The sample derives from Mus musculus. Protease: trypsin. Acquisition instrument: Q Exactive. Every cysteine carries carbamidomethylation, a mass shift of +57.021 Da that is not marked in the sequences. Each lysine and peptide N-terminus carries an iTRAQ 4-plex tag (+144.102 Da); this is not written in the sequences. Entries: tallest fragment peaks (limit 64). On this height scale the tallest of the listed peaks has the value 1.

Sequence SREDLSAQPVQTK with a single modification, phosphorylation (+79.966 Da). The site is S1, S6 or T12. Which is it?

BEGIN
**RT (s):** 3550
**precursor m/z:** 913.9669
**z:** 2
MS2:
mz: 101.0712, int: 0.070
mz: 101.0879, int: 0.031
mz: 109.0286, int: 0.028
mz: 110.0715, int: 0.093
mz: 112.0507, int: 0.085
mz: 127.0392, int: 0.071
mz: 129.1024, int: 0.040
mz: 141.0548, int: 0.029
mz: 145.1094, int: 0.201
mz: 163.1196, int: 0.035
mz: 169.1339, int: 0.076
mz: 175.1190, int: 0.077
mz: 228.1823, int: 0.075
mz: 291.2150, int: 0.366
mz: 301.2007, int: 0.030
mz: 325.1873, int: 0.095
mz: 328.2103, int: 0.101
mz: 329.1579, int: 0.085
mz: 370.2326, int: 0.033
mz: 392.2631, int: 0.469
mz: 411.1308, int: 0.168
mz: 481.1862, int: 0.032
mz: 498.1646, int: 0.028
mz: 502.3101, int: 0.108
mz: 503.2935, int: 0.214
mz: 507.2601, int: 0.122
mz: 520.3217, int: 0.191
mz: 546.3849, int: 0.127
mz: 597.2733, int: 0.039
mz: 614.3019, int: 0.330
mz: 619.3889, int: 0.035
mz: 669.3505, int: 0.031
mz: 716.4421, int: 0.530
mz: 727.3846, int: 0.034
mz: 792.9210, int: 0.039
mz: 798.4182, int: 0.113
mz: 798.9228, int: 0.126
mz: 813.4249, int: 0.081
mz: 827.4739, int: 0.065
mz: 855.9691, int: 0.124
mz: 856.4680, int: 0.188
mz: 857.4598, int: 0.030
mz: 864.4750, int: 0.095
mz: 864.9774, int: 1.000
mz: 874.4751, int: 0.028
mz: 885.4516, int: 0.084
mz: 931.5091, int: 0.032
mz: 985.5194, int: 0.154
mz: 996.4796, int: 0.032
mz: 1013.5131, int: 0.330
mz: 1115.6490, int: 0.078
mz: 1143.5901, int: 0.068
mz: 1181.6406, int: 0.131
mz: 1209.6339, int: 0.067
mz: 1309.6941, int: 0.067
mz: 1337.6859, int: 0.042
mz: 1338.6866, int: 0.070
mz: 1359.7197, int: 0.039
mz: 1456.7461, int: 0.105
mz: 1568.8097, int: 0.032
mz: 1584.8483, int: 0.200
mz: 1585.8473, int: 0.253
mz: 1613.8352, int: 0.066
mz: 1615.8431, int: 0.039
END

Putting the modification on S1 matches y9 at 1115.6490 and y11 at 1359.7197; putting it on S6 does not. Localization to S1 is in line with y2 at 392.2631, y3 at 520.3217 and y5 at 716.4421; localization to T12 is not. The site of modification is S1; the peptide is S[+79.9663]REDLSAQPVQTK.

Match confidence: very strong, 99%
Fragment ions: 864.9774 [precursor-H3PO4^2+], 716.4421 [y5], 392.2631 [y2], 291.2150 [y1], 1013.5131 [b8-H3PO4], 614.3019 [b4-H3PO4], 503.2935 [y3-NH3], 145.1094 [whole tag], 520.3217 [y3], 507.2601 [b8-H3PO4^2+], 502.3101 [y3-H2O], 325.1873 [internal QPV], 885.4516 [b7-H3PO4], 1115.6490 [y9], 101.0712 [Imm-Q], 1209.6339 [b10-H3PO4], 827.4739 [y6-NH3], 1337.6859 [b11-H3PO4], 1359.7197 [y11], 619.3889 [y4], 727.3846 [b5-H3PO4], 370.2326 [b2-H3PO4], 669.3505 [b11-H3PO4^2+]